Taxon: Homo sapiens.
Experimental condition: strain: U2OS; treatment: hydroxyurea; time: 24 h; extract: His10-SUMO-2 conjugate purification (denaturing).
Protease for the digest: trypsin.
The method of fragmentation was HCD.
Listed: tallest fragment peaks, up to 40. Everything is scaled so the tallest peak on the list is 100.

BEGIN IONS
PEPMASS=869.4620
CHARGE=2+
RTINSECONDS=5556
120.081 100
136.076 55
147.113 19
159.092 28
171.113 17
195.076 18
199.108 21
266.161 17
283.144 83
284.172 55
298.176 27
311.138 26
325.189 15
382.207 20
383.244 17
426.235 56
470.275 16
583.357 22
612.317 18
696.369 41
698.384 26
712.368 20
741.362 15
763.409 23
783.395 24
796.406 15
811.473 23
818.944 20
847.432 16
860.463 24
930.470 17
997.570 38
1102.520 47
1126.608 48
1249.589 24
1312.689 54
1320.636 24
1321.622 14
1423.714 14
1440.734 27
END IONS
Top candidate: TPVQWESVLDLSVHK - 0.99
Modified residues: none
Chemical formula: C79H124N20O24
Monoisotopic mass: 1736.9097 Da
Precursor error: -0.2 ppm
Share of listed intensity explained: 55%
From protein: PR domain zinc finger protein 2 (PRDM2, Q13029)
Position in protein: 840-854
Observed mass: 1736.909 Da
Order taken from the database: S7-V8
Fragment matches: 147.113 y1 +K | 284.172 y2 +H | 383.244 y3 +V | 470.275 y4 +S | 583.357 y5 +L | 698.384 y6 +D | 811.473 y7 +L | 997.570 y9 +SV | 1126.608 y10 +E | 1312.689 y11 +W | 1440.734 y12 +Q | 818.944 y14^2 +PV | 199.108 b2 +TP | 298.176 b3 +V | 426.235 b4 +Q | 612.317 b5 +W | 741.362 b6 +E | 796.406 b14^2 | 266.161 y2-H2O | 1423.714 y12-NH3 | 712.368 y12-NH3^2 | 171.113 a2 | 860.463 precursor-H2O^2 | 325.189 internal PVQ | 159.092 W immonium